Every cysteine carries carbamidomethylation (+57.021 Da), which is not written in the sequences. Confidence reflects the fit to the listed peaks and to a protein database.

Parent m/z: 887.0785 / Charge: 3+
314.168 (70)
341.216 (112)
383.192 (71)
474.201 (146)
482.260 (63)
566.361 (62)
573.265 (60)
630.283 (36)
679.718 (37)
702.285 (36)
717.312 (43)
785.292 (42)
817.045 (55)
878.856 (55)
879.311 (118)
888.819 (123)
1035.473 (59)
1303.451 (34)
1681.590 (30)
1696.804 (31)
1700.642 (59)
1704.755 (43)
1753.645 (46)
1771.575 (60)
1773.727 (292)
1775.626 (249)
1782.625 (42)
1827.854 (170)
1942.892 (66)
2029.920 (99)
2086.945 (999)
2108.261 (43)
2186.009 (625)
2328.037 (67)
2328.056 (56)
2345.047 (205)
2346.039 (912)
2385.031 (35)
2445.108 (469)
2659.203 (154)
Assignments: 341.216 is y3 | 566.361 is y5 | 1827.854 is y17 | 1942.892 is y18 | 2029.920 is y19 | 2086.945 is y20 | 2186.009 is y21 | 2346.039 is y22 | 2445.108 is y23 | 314.168 is b3 | 474.201 is b4 | 573.265 is b5 | 630.283 is b6 | 717.312 is b7 | 1035.473 is y20-NH3²⁺ | 2328.037 is y22-H2O | 2659.203 is precursor
Rank 1: DVVCVGSDGASLEDYACGTHPKPPK
Assignment confidence: probable
Mass error: +3.1 ppm; Intensity explained: 69%; Cleavages seen: 9 of 24; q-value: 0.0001; Precursor neutral mass: 2658.214 Da; Stretches of unproven order: D1-V2, G9-H20, P21-K22, P23-K25

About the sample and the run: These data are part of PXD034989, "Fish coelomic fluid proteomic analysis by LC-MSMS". Protein digestion was performed with trypsin. The peptides were measured on timsTOF Pro.